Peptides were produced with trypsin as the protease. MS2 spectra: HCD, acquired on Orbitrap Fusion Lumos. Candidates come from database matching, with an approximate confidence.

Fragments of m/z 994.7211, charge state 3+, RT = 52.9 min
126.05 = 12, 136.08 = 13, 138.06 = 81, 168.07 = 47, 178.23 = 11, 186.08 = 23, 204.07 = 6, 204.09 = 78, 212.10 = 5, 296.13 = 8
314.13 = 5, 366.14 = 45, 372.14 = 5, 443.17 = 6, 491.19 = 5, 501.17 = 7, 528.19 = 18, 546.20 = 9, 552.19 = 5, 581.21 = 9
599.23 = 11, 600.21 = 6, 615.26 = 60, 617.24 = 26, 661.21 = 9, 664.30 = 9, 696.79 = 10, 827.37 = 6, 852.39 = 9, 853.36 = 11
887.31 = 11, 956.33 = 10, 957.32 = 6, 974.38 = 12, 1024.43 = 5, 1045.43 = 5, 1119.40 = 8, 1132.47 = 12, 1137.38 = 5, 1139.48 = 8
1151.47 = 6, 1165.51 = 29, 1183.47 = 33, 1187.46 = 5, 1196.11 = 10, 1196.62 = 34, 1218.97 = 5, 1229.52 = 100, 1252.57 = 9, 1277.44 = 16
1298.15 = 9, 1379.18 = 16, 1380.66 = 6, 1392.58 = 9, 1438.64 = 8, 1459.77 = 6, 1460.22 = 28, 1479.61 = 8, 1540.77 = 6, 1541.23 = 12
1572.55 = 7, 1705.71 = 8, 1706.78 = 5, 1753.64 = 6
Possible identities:
1. SSPNC(cam)APEC(cam)NC(cam)PESYPSAM(ox)YC(cam)DELK 90%
Modifications: carbamidomethylation on C5, carbamidomethylation on C9, carbamidomethylation on C11, oxidation on M19 and carbamidomethylation on C21; Chemical formula: C120H180N32O47S5; Calculated mass: 2981.1282 Da; Intensity explained: 42%; Cleavages seen: 10 of 24; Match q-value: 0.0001; Neutral mass: 2981.141 Da; Order not fixed by the main ion series: S1-C5, P7-C11, P12-E13, A18-M19, C21-K25
Fragment ions: 136.08 imm Y, 296.13 internal-PES-H2O, 314.13 internal-PES, 372.14 internal-PNC(cam), 443.17 internal-PNC(cam)A, 501.17 internal-PEC(cam)N, 528.19 b_5-H2O, 546.20 b_5, 599.23 b_6-H2O, 600.21 b_6-NH3, 615.26 y_10++, 617.24 b_6, 661.21 internal-PEC(cam)NC(cam), 664.30 y_5, 696.79 y_11++, 827.37 y_6, 853.36 y_14++, 1045.43 y_8, 1132.47 y_9, 1183.47 y_19++, 1218.97 y_20++, 1229.52 y_10, 1277.44 b_11, 1392.58 y_11, 1479.61 y_12, 1572.55 b_14-H2O, 1705.71 y_14, 1753.64 b_15